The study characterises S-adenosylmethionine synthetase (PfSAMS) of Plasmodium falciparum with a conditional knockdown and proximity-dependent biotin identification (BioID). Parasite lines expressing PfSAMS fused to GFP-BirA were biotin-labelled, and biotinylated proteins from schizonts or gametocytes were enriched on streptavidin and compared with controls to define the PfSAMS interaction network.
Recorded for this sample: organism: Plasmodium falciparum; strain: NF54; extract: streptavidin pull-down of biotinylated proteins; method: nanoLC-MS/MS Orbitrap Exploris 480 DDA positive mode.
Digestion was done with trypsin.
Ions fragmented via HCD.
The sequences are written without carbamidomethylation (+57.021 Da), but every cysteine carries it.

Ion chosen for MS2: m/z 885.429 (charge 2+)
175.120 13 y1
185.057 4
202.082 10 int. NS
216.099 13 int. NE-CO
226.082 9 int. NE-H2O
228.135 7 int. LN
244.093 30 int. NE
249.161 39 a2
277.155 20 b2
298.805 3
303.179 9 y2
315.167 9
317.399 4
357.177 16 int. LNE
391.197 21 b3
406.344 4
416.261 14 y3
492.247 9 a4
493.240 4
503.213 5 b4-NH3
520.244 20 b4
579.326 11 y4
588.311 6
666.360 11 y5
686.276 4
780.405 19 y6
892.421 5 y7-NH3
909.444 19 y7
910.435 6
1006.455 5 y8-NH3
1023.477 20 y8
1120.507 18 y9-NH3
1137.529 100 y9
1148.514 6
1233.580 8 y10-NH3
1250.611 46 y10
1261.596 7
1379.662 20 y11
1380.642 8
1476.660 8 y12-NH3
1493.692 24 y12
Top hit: YLNEINNENSYLQR (confidence 99%)
PTMs: none | Elemental formula: C76H116N22O27 | Monoisotopic mass: 1768.8380 Da | Intensity explained: 90% | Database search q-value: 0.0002 | Residues whose order the peaks leave open: Y1-L2